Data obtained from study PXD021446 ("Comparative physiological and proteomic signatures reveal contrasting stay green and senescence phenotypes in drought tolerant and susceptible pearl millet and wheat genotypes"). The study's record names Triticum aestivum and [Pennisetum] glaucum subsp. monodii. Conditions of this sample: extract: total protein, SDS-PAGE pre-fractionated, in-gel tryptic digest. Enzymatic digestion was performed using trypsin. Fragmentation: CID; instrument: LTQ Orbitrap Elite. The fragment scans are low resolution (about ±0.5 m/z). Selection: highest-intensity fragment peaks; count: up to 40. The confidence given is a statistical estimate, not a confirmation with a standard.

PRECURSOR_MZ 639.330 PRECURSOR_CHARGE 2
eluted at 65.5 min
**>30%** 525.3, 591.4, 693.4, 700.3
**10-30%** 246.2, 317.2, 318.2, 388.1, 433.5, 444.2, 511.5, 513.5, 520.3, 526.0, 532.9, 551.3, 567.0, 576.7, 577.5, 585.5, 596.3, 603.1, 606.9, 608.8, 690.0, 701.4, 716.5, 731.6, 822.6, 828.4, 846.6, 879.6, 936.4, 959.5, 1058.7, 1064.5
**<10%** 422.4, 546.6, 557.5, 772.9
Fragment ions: y2 246.2 | y3 317.2 | y4 388.1 | y11++ 525.3 | y5 551.3 | b6 585.5 | y7 693.4 | y8 822.6 | y9 879.6 | y10 936.4
Matches:
1) EVLGGEAAYAAAR - confident, 99%
Mods: none; Chemical formula: C55H88N16O19; Monoisotopic mass: 1276.6412 Da; Intensity explained: 26%; Cleavages seen: 9 of 12; Stretches of unproven order: E1-V2, A12-R13